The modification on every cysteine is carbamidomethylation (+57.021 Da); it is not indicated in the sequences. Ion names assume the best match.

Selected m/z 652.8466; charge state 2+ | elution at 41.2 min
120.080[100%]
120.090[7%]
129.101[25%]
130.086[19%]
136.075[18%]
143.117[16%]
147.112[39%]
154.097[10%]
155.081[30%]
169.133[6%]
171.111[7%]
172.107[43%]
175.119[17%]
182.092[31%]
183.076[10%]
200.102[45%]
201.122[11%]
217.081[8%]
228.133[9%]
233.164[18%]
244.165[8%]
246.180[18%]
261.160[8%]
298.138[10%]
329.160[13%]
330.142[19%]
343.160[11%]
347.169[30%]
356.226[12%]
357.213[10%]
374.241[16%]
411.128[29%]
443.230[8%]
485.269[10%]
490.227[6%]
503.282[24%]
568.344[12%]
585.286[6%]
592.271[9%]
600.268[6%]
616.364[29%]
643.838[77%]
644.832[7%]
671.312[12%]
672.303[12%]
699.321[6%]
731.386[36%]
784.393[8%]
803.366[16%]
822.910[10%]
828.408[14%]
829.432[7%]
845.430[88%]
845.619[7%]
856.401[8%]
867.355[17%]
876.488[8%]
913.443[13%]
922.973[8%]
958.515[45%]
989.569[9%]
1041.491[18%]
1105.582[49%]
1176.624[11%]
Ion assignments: imm. F at 120.080, y7 at 845.430, prec-H2O++ at 643.838, y9 at 1105.582, y8 at 958.515, b2 at 200.102, a2 at 172.107, y1 at 147.112, y6 at 731.386, b2-H2O at 182.092, b3 at 347.169, y5 at 616.364, y1-H2O at 129.101, y4 at 503.282, b3-NH3 at 330.142, y1-NH3 at 130.086, b9-H2O at 1041.491, int(FL-CO) at 233.164, y2 at 246.180, y3 at 374.241, y7-NH3 at 828.408, b8-H2O at 913.443, b3-H2O at 329.160, b6-H2O at 671.312, y3-H2O at 356.226, y10 at 1176.624, int(LND) at 343.160, y3-NH3 at 357.213, b2-NH3 at 183.076, y4-H2O at 485.269, int(LN) at 228.133, int(FL) at 261.160, b7-H2O at 784.393, b4-NH3 at 443.230, int(FLND) at 490.227
Matches:
* QAFLNDIEQVK [0.99]
Intensity explained: 74%; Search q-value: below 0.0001; Protein: YEATS domain-containing protein (gfl-1, Q21501); Location: 158-168; Measured neutral mass: 1303.679 Da; Order not fixed by the main ion series: none

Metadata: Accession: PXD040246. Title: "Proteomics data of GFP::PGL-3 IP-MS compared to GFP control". The specimen is from Caenorhabditis elegans. Sample conditions: material: embryos; treatment: heat stress (26 °C); extract: GFP-Trap immunoprecipitation. Cleaved with trypsin. Mass spectrometer Orbitrap Exploris 480, fragmentation HCD.